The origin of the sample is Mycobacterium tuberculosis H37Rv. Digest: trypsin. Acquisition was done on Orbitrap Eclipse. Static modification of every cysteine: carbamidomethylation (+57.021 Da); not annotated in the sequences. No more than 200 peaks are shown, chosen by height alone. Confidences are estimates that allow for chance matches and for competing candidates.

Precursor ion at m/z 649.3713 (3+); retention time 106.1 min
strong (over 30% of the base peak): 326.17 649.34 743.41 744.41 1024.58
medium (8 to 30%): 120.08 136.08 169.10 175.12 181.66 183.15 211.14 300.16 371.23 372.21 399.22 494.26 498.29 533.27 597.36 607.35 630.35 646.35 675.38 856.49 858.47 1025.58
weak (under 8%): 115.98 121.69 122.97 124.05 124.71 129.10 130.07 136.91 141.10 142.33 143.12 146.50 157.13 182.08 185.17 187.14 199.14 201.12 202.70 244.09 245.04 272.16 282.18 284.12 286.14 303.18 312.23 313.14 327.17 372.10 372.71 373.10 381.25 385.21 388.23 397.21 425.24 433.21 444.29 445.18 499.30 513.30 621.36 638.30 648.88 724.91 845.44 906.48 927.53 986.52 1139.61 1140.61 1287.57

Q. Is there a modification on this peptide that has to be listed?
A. No, nothing to report.

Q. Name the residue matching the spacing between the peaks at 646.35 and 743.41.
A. The gap comes to 97.06. The residue that fits is proline (P), residue mass 97.05.

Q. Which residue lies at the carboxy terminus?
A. R (arginine).

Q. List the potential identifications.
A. ADLVVVPLDPALPITEQR
Estimated confidence: secure, 99%
Lower-ranked matches: -

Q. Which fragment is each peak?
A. 175.12 y1, 303.18 y2, 533.27 y4, 646.35 y5, 743.41 y6, 372.21 y6++, 856.49 y7, 927.53 y8, 1024.58 y9, 1139.61 y10, 675.38 y12++, 724.91 y13++, 300.16 b3, 399.22 b4, 498.29 b5, 597.36 b6, 272.16 a3, 371.23 a4, 141.10 PA-CO internal, 169.10 PA internal, 183.15 PL-CO internal, 199.14 VV internal, 211.14 PL internal, 282.18 PAL internal, 284.12 DPA internal, 312.23 LVV internal, 326.17 PLD internal, 397.21 LDPA internal, 425.24 VPLD internal, 494.26 PLDPA internal, 607.35 PLDPAL internal, 327.17 PLD internal iso1, 372.71 y6++ iso1, 499.30 b5 iso1, 744.41 y6 iso1, 1025.58 y9 iso1, 1140.61 y10 iso1